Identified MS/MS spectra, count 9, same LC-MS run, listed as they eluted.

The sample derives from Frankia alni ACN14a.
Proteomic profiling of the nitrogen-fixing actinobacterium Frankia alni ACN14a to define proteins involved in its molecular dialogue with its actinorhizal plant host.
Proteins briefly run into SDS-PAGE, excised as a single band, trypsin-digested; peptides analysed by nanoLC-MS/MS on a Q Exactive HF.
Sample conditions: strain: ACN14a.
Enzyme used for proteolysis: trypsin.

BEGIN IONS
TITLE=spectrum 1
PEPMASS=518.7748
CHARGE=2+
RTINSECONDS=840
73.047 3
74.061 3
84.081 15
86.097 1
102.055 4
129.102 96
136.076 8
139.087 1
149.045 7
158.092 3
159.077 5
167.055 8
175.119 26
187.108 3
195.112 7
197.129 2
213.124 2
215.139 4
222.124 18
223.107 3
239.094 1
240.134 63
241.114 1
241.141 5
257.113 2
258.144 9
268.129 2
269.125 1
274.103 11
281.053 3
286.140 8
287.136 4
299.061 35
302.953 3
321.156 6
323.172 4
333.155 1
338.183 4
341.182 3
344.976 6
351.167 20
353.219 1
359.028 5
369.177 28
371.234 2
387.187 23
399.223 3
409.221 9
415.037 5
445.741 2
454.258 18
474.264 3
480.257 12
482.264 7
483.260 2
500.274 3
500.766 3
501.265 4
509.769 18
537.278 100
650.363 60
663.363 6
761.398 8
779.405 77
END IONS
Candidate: EKEIGAAYR - very strong, 99%
PTMs: none | Cleavages seen: 8 of 8 | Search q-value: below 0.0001 | Measured neutral mass: 1035.535 Da | Residues the ladder does not order: none
Marked peaks:
| m/z | ion |
|---|---|
| 84.081 | imm(K-NH3) |
| 86.097 | imm(L/I) |
| 102.055 | a1 |
| 136.076 | imm(Y) |
| 158.092 | y1-NH3 |
| 175.119 | y1 |
| 240.134 | b2-H2O |
| 258.144 | b2 |
| 321.156 | y2-NH3 |
| 338.183 | y2 |
| 341.182 | b7-H2O 2+ |
| 369.177 | b3-H2O |
| 387.187 | b3 |
| 409.221 | y3 |
| 445.741 | y8-NH3 2+ |
| 454.258 | y8 2+ |
| 480.257 | y4 |
| 482.264 | b4-H2O |
| 500.274 | b4 |
| 509.769 | p-H2O 2+ |
| 537.278 | y5 |
| 650.363 | y6 |
| 761.398 | y7-H2O |
| 779.405 | y7 |

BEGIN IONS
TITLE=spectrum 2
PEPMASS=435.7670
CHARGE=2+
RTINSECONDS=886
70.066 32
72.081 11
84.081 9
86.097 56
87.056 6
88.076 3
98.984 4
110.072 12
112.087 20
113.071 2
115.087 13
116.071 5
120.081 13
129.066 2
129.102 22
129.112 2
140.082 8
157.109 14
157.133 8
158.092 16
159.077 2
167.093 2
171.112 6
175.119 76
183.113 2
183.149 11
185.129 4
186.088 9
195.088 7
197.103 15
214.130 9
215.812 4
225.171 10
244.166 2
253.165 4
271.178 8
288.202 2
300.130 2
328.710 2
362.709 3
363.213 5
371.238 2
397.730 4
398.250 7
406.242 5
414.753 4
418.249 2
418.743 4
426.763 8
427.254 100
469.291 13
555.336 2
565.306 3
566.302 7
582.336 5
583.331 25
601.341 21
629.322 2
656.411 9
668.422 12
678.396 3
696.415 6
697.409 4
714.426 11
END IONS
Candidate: RLGAANLR - very strong, 99%
PTMs: none | Cleavages seen: 6 of 7 | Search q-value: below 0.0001 | Measured neutral mass: 869.519 Da | Residues the ladder does not order: G3-A4
Marked peaks:
| m/z | ion |
|---|---|
| 86.097 | imm(L/I) |
| 87.056 | imm(N) |
| 112.087 | imm(R-NH3) |
| 129.066 | GA internal |
| 129.112 | a1 |
| 157.109 | y1-H2O |
| 158.092 | y1-NH3 |
| 171.112 | LG internal |
| 175.119 | y1 |
| 186.088 | AN internal |
| 253.165 | b2-NH3 |
| 271.178 | y2-NH3 |
| 288.202 | y2 |
| 398.250 | b4 |
| 426.763 | p-H2O 2+ |
| 427.254 | p-NH3 2+ |
| 469.291 | b5 |
| 555.336 | a6 |
| 566.302 | b6-NH3 |
| 583.331 | b6 |
| 601.341 | y6 |
| 668.422 | a7 |
| 696.415 | b7 |
| 714.426 | y7 |

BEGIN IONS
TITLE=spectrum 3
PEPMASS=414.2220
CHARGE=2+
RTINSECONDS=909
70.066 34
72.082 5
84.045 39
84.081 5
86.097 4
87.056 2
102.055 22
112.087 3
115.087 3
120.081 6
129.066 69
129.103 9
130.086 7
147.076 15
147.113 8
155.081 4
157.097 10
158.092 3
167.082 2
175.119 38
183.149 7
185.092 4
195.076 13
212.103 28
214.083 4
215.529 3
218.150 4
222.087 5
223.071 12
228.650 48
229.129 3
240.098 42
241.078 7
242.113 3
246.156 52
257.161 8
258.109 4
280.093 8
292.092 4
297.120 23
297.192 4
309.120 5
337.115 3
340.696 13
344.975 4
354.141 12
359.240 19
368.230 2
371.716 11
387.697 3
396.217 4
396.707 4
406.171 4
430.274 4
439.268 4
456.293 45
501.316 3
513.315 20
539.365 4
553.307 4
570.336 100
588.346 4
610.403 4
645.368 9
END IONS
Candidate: EQGGPLAR - very strong, 99%
PTMs: none | Cleavages seen: 6 of 7 | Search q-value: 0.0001 | Measured neutral mass: 826.429 Da | Residues the ladder does not order: E1-Q2
Marked peaks:
| m/z | ion |
|---|---|
| 70.066 | imm(P) |
| 84.045 | imm(E-H2O) |
| 86.097 | imm(L/I) |
| 102.055 | a1 |
| 112.087 | imm(R-NH3) |
| 155.081 | GP internal |
| 158.092 | y1-NH3 |
| 175.119 | y1 |
| 212.103 | GGP internal |
| 228.650 | y4 2+ |
| 229.129 | y2-NH3 |
| 240.098 | b2-H2O |
| 246.156 | y2 |
| 257.161 | y5 2+ |
| 258.109 | b2 |
| 297.120 | b3-H2O |
| 354.141 | b4-H2O |
| 359.240 | y3 |
| 439.268 | y4-NH3 |
| 456.293 | y4 |
| 513.315 | y5 |
| 553.307 | y6-NH3 |
| 570.336 | y6 |

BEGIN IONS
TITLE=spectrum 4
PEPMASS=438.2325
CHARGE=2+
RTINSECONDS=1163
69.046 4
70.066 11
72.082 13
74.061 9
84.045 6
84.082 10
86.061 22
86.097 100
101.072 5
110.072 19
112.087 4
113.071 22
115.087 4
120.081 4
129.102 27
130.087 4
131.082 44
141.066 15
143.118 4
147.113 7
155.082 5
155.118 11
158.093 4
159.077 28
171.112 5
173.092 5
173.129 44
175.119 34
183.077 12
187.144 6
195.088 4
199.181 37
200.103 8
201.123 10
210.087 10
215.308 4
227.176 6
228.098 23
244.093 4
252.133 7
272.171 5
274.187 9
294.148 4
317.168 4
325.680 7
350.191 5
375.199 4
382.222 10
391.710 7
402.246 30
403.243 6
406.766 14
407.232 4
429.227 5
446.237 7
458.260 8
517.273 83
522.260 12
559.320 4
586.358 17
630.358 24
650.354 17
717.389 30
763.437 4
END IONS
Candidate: GTSLDQVR - very strong, 99%
PTMs: none | Cleavages seen: 6 of 7 | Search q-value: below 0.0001 | Measured neutral mass: 874.450 Da | Residues the ladder does not order: G1-T2
Marked peaks:
| m/z | ion |
|---|---|
| 72.082 | imm(V) |
| 74.061 | imm(T) |
| 84.045 | imm(Q-NH3) |
| 86.097 | imm(L/I) |
| 101.072 | imm(Q) |
| 112.087 | imm(R-NH3) |
| 131.082 | a2 |
| 141.066 | b2-H2O |
| 158.093 | y1-NH3 |
| 159.077 | b2 |
| 173.129 | SL-CO internal |
| 175.119 | y1 |
| 201.123 | SL internal |
| 228.098 | b3-H2O |
| 244.093 | DQ internal |
| 274.187 | y2 |
| 350.191 | y6-H2O 2+ |
| 402.246 | y3 |
| 429.227 | p-H2O 2+ |
| 517.273 | y4 |
| 630.358 | y5 |
| 717.389 | y6 |

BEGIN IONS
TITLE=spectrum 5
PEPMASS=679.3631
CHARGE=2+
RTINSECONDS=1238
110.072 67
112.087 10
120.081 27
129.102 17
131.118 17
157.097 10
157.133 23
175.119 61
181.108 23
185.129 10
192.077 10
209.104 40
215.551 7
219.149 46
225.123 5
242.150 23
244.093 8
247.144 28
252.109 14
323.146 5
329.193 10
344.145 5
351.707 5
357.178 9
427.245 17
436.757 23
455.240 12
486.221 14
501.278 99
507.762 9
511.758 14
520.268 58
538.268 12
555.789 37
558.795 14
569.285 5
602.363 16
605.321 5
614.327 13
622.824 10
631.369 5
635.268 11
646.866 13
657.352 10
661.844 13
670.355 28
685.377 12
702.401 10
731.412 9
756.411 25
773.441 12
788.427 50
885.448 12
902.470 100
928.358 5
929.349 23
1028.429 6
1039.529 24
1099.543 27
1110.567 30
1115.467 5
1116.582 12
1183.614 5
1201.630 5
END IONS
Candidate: LQDEVAAATAGRR - very strong, 99%
PTMs: none | Cleavages seen: 8 of 12 | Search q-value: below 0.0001 | Measured neutral mass: 1356.712 Da | Residues the ladder does not order: A8-R12
Marked peaks:
| m/z | ion |
|---|---|
| 112.087 | imm(R-NH3) |
| 175.119 | y1 |
| 225.123 | b2-NH3 |
| 242.150 | b2 |
| 344.145 | DEV internal |
| 351.707 | y7 2+ |
| 357.178 | b3 |
| 436.757 | y9 2+ |
| 486.221 | b4 |
| 501.278 | y10 2+ |
| 558.795 | y11 2+ |
| 622.824 | y12 2+ |
| 631.369 | y6 |
| 670.355 | p-H2O 2+ |
| 685.377 | y7-NH3 |
| 702.401 | y7 |
| 756.411 | y8-NH3 |
| 773.441 | y8 |
| 1099.543 | y11-NH3 |
| 1116.582 | y11 |
| 1183.614 | b12 |

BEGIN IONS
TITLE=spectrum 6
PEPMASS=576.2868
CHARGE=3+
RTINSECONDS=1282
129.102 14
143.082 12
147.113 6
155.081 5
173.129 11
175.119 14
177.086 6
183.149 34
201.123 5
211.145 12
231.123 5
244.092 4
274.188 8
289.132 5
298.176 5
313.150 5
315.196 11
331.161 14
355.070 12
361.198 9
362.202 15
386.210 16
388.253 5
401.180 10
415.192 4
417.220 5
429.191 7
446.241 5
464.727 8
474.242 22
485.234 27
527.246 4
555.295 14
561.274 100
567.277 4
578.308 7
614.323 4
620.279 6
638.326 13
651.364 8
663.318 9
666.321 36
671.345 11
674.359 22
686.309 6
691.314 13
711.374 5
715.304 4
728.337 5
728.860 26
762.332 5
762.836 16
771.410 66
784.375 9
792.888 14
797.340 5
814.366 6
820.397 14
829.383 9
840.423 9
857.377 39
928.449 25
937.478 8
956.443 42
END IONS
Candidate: AAQDADREVPISGANGR - very strong, 99%
PTMs: none | Cleavages seen: 11 of 16 | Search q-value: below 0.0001 | Measured neutral mass: 1725.839 Da | Residues the ladder does not order: A5-R7, A14-G16
Marked peaks:
| m/z | ion |
|---|---|
| 143.082 | b2 |
| 173.129 | IS-CO internal |
| 175.119 | y1 |
| 183.149 | PI-CO internal |
| 201.123 | IS internal |
| 211.145 | PI internal |
| 244.092 | QD internal |
| 298.176 | PIS internal |
| 386.210 | y8 2+ |
| 401.180 | DRE internal |
| 417.220 | y4 |
| 429.191 | b8 2+ |
| 474.242 | y5 |
| 527.246 | b10 2+ |
| 561.274 | y6 |
| 671.345 | y13 2+ |
| 674.359 | y7 |
| 728.337 | b7 |
| 728.860 | y14 2+ |
| 771.410 | y8 |
| 784.375 | y15-NH3 2+ |
| 792.888 | y15 2+ |
| 829.383 | a8 |
| 857.377 | b8 |
| 928.449 | a9 |
| 956.443 | b9 |

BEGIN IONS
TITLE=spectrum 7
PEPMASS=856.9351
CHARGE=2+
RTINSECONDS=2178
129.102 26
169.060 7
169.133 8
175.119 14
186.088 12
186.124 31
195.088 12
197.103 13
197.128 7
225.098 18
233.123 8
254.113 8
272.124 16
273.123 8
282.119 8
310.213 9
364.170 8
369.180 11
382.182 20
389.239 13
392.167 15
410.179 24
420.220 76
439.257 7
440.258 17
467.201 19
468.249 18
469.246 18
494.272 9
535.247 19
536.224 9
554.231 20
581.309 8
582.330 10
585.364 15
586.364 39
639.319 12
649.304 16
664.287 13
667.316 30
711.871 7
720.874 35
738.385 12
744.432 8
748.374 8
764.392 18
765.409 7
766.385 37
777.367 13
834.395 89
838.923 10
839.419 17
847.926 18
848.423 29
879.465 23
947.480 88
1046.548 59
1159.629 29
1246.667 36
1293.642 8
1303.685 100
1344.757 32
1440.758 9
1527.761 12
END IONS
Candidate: GQSHGSLVLGLEDTGSR - very strong, 99%
PTMs: none | Cleavages seen: 13 of 16 | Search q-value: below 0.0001 | Measured neutral mass: 1711.856 Da | Residues the ladder does not order: G1-Q2, T14-S16
Marked peaks:
| m/z | ion |
|---|---|
| 169.060 | b2-NH3 |
| 175.119 | y1 |
| 186.088 | b2 |
| 195.088 | HG internal |
| 197.103 | SH-CO internal |
| 225.098 | SH internal |
| 273.123 | b3 |
| 282.119 | SHG internal |
| 382.182 | a4 |
| 392.167 | b4-H2O |
| 410.179 | b4 |
| 420.220 | y4 |
| 467.201 | b5 |
| 535.247 | y5 |
| 536.224 | b6-H2O |
| 554.231 | b6 |
| 639.319 | a7 |
| 649.304 | b7-H2O |
| 664.287 | y6 |
| 667.316 | b7 |
| 711.871 | y14-H2O 2+ |
| 720.874 | y14 2+ |
| 738.385 | a8 |
| 748.374 | b8-H2O |
| 764.392 | y15 2+ |
| 766.385 | b8 |
| 777.367 | y7 |
| 834.395 | y8 |
| 847.926 | p-H2O 2+ |
| 848.423 | p-NH3 2+ |
| 879.465 | b9 |
| 947.480 | y9 |
| 1046.548 | y10 |
| 1159.629 | y11 |
| 1246.667 | y12 |
| 1293.642 | b13 |
| 1303.685 | y13 |
| 1440.758 | y14 |
| 1527.761 | y15 |

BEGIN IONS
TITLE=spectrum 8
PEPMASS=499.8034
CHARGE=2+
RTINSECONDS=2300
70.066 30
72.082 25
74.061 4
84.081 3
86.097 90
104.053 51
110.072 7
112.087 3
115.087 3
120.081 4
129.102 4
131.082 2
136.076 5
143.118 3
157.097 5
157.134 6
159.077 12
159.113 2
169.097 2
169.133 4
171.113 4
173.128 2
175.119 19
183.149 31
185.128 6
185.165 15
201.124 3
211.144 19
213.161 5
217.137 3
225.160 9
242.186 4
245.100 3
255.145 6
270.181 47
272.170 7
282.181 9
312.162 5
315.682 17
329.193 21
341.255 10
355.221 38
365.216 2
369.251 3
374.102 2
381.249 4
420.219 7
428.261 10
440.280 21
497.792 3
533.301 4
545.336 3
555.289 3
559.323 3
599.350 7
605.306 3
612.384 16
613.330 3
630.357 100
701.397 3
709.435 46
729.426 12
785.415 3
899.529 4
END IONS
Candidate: VGIVPITGSR - very strong, 99%
PTMs: none | Cleavages seen: 7 of 9 | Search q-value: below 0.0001 | Measured neutral mass: 997.592 Da | Residues the ladder does not order: T7-S9
Marked peaks:
| m/z | ion |
|---|---|
| 70.066 | imm(P) |
| 72.082 | imm(V) |
| 74.061 | imm(T) |
| 86.097 | imm(L/I) |
| 112.087 | imm(R-NH3) |
| 129.102 | a2 |
| 143.118 | GI-CO internal |
| 157.097 | b2 |
| 171.113 | GI internal |
| 175.119 | y1 |
| 183.149 | PI-CO internal |
| 185.165 | IV-CO internal |
| 211.144 | PI internal |
| 213.161 | IV internal |
| 242.186 | a3 |
| 270.181 | b3 |
| 315.682 | y6 2+ |
| 341.255 | a4 |
| 365.216 | y7 2+ |
| 369.251 | b4 |
| 420.219 | y4 |
| 533.301 | y5 |
| 613.330 | y6-NH3 |
| 630.357 | y6 |
| 729.426 | y7 |
| 899.529 | y9 |
Probable second peptide in the scan: TGMPLAVPGR (2+, m/z 499.78): b2 159.077, y3 329.193, y4 428.261, y6 612.384, y7 709.435

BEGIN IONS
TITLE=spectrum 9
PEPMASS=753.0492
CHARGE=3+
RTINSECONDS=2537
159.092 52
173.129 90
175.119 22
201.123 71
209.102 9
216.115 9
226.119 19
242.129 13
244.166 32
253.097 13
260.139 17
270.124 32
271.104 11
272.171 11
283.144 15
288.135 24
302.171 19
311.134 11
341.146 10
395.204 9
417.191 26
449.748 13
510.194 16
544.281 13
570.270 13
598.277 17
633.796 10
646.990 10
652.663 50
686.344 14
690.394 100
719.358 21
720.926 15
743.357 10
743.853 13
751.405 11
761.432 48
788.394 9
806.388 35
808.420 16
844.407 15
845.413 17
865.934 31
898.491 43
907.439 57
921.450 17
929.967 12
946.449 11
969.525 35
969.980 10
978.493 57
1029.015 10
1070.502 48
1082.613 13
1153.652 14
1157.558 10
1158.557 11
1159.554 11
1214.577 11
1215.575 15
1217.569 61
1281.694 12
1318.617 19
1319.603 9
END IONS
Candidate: TVTPQDNGYQALAHAPVVYGR - very strong, 99%
PTMs: none | Cleavages seen: 14 of 20 | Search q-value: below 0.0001 | Measured neutral mass: 2256.126 Da | Residues the ladder does not order: T1-V2, G8-Q10, P16-V18, Y19-G20
Marked peaks:
| m/z | ion |
|---|---|
| 173.129 | a2 |
| 175.119 | y1 |
| 201.123 | b2 |
| 209.102 | AH internal |
| 226.119 | PQ internal |
| 302.171 | b3 |
| 341.146 | PQD internal |
| 395.204 | y3 |
| 449.748 | y8 2+ |
| 652.663 | y18 3+ |
| 686.344 | y19 3+ |
| 690.394 | y6 |
| 751.405 | y14 2+ |
| 761.432 | y7 |
| 808.420 | y15 2+ |
| 865.934 | y16 2+ |
| 898.491 | y8 |
| 921.450 | y17-NH3 2+ |
| 929.967 | y17 2+ |
| 969.525 | y9 |
| 969.980 | y18-NH3 2+ |
| 978.493 | y18 2+ |
| 1029.015 | y19 2+ |
| 1082.613 | y10 |
| 1153.652 | y11 |